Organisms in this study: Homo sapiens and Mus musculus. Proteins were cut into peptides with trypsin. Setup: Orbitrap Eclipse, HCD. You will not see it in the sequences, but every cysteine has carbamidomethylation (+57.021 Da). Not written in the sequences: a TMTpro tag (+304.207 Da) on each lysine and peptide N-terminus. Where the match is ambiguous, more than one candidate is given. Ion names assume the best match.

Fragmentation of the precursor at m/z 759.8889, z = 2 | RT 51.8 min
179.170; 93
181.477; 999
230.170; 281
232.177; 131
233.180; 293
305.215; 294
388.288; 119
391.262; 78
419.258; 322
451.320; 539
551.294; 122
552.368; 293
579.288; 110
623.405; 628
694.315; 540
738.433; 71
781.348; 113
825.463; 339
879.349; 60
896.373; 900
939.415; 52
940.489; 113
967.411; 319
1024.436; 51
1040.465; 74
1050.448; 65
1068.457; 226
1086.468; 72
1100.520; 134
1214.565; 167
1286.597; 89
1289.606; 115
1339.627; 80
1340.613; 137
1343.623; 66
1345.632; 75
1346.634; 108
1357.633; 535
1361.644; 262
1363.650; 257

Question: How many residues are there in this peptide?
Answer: A total of 8 residues.

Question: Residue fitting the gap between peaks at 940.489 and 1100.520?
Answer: gap=160.031; residue=cysteine (C) with carbamidomethylation; residue mass=160.031

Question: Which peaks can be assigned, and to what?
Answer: 305.215: tag ion, 391.262: a1, 419.258: b1, 451.320: y1, 551.294: a2, 552.368: y2, 579.288: b2, 623.405: y3, 694.315: b3, 738.433: y4, 781.348: b4, 825.463: y5, 879.349: b5-17, 896.373: b5, 939.415: a6, 940.489: y6, 967.411: b6, 1040.465: a7, 1050.448: b7-18, 1068.457: b7, 1100.520: y7

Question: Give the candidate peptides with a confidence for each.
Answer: NCDSDATK
Est. probability: 99%

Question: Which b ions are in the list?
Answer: b1, b2, b3, b4, b5, b6 and b7.